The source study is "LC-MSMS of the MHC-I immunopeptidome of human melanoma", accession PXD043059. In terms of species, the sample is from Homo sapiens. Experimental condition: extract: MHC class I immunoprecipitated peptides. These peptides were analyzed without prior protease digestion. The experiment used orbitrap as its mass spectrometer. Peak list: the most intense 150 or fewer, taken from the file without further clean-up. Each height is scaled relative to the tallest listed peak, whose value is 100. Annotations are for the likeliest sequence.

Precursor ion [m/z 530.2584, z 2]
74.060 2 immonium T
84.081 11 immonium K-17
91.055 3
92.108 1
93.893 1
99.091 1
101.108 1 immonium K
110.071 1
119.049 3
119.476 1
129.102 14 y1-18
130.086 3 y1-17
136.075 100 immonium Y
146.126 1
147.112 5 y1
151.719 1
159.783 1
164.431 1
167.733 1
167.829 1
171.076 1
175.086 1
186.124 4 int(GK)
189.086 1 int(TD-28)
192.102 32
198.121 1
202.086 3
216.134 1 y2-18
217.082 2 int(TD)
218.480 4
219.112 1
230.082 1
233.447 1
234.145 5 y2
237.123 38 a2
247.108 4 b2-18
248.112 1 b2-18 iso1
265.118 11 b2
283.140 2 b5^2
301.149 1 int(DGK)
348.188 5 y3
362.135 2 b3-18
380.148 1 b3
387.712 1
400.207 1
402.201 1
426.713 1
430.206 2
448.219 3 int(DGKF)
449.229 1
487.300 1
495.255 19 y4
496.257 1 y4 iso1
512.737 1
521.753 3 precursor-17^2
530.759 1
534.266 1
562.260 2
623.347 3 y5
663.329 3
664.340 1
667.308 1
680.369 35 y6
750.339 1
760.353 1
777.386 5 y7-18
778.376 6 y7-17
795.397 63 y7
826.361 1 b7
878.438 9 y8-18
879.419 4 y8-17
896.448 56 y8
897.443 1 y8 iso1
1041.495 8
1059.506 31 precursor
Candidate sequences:
1. YTDGKFNSK (99%)
Molecular formula: C47H70N12O16; Monoisotopic mass: 1058.5033 Da; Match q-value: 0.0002; Protein match: Ras-related protein Rab-27A (RAB27A, P51159); Taxon: Homo sapiens; Measured neutral mass: 1058.502 Da; Residues whose order the peaks leave open: none